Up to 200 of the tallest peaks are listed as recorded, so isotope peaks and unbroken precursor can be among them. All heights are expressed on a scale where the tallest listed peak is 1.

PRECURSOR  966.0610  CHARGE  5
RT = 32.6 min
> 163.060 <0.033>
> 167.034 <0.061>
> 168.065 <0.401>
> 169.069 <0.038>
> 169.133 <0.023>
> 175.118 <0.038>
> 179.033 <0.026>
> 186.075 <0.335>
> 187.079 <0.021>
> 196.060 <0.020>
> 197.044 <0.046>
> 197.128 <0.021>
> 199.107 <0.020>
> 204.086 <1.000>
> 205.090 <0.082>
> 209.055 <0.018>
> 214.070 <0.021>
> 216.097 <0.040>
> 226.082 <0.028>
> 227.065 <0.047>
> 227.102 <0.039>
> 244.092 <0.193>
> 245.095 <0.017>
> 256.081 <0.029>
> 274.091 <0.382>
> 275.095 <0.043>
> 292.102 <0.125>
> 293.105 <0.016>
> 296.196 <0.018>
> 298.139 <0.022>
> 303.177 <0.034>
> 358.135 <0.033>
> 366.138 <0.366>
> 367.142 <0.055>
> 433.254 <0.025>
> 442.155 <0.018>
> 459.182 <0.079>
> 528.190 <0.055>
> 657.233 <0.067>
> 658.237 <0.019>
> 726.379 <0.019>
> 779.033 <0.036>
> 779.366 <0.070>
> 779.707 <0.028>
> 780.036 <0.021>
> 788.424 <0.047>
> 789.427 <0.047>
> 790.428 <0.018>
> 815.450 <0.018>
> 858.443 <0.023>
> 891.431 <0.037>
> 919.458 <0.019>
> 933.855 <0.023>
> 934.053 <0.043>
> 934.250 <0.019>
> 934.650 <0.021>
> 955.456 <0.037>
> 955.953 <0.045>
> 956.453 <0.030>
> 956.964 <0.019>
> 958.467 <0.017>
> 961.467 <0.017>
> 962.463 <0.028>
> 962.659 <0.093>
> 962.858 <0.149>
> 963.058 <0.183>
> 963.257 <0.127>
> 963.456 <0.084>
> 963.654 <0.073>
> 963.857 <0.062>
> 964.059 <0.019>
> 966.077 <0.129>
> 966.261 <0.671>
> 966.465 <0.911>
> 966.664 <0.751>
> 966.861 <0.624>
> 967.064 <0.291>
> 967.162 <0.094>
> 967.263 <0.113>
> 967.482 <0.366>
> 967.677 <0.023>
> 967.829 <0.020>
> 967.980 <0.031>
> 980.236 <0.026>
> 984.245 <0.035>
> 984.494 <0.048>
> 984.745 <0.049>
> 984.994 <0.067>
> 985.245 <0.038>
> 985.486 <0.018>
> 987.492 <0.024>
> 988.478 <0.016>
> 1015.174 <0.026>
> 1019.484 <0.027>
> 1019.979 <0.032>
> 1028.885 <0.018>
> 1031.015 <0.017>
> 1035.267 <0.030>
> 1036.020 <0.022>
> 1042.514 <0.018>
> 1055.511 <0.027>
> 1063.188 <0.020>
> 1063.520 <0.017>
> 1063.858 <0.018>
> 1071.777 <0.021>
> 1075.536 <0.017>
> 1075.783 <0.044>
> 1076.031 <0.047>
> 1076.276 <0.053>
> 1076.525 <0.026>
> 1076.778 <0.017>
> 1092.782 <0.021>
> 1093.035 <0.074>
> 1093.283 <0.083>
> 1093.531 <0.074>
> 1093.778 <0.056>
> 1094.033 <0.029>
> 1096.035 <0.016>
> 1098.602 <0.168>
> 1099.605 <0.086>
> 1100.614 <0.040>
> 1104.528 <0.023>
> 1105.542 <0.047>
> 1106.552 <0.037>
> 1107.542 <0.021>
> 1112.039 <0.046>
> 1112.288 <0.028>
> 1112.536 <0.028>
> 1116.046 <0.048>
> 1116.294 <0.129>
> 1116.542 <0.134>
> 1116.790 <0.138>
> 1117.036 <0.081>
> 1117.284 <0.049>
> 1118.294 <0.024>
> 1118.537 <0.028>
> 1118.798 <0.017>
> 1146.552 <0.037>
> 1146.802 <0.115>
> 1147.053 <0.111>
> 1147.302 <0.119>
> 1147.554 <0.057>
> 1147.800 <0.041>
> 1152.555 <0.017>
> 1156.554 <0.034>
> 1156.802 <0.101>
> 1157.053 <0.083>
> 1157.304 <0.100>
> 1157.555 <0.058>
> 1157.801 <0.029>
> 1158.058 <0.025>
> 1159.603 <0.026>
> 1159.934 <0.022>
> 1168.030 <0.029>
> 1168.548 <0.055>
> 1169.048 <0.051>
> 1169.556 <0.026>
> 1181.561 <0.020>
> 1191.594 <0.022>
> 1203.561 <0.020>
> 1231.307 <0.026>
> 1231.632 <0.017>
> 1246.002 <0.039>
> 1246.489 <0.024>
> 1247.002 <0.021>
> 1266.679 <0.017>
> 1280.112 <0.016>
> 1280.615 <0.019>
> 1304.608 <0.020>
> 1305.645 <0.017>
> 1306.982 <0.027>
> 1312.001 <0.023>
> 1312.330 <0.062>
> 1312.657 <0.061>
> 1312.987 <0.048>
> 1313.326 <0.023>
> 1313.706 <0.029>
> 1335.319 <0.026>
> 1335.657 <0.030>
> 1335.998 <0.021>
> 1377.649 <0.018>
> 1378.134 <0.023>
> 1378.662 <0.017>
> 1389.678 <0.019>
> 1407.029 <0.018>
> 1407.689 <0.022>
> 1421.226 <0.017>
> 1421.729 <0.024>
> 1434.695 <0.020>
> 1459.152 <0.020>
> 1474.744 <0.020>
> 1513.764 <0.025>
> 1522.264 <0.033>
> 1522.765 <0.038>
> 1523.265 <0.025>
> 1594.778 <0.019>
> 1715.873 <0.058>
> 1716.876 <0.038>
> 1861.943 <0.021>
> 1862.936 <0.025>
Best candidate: unassigned
Observed mass: 4825.269 Da

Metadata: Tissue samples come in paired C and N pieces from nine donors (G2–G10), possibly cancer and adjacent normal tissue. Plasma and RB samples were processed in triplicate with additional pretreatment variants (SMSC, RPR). The digest was prepared with trypsin. MS2 fragmentation method: HCD.